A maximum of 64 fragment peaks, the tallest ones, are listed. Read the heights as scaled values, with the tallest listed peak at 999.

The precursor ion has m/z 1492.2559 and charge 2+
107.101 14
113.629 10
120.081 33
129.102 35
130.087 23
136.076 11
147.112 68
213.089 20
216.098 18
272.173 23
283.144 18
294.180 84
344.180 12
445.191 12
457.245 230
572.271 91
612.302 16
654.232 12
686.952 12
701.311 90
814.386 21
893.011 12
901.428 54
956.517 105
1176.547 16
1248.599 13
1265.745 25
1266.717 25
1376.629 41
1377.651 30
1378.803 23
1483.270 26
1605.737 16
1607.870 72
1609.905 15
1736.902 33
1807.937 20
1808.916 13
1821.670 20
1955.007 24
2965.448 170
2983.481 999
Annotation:
mz,ion
2983.481,precursor
457.245,y3
956.517,b9
572.271,y4
701.311,y5
294.180,y2
1607.870,b15
147.112,y1
901.428,y7
1376.629,y11
129.102,y1-H2O
1736.902,b16
120.081,imm F
1483.270,precursor-H2O(2+)
1955.007,b18
1378.803,b13
130.087,y1-NH3
814.386,y6
1807.937,b17
213.089,b2-H2O
216.098,int. NT
1176.547,y9
612.302,b6-H2O
344.180,b3
445.191,int. SIED
136.076,imm Y
Assignment: ETIANTLGRPLVLNDEAFQSIEDYFK (confident, 99%)
Monoisotopic mass: 2982.4975 Da
Explained intensity: 84%
Backbone bonds with an ion: 14 of 25
Protein match: Putative competence-damage inducible protein (cinA, P46323)
Protein positions: 83-108
Taxon: Bacillus subtilis
Order not fixed by the main ion series: E1-I3, A4-R9, P10-L13, N14-D15

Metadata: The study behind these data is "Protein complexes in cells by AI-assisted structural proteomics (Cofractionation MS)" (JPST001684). The material is from Bacillus subtilis subsp. subtilis str. 168. Experimental condition: strain: 168. enzyme=trypsin. The instrument in this experiment was Q Exactive.